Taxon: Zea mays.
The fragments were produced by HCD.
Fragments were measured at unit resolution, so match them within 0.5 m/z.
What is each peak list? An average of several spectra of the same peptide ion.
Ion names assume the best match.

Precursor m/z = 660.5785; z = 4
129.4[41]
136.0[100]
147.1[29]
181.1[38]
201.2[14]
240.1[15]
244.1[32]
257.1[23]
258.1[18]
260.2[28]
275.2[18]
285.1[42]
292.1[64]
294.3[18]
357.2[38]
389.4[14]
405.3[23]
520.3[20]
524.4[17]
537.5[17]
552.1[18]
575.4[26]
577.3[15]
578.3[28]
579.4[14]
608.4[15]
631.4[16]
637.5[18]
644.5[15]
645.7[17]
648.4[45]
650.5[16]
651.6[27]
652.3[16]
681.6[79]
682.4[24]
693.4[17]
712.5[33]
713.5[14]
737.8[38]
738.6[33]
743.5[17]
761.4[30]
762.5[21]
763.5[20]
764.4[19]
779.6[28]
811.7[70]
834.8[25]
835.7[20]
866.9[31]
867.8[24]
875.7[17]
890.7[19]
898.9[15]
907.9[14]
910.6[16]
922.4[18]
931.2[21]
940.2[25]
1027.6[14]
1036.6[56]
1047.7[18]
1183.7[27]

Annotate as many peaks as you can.
y(1)	147.1
y(2)	260.2
y(3)	389.4
y(4)	575.4
y(5)	712.5
y(7)	910.6
y(8)	1047.7
y(8)++	524.4
y(11)++	681.6
y(12)++	737.8
y(13)++	811.7
y(14)++	875.7
y(15)++	940.2
b(2)	292.1
b(3)	405.3
b(4)	520.3
b(5)	648.4
b(6)	761.4
y(15)-H2O++	931.2
b(2)-NH3	275.2
y(5) iso1	713.5

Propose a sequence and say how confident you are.
YQIDQIEQM(+15.99)IAQDHVVHWELK (99%)

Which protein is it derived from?
Small ribosomal subunit protein uS13m (RPS13, P08977), residues 51 to 71.

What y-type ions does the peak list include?
y1, y2, y3, y4, y5, y7, y8, y11, y12, y13, y14 and y15.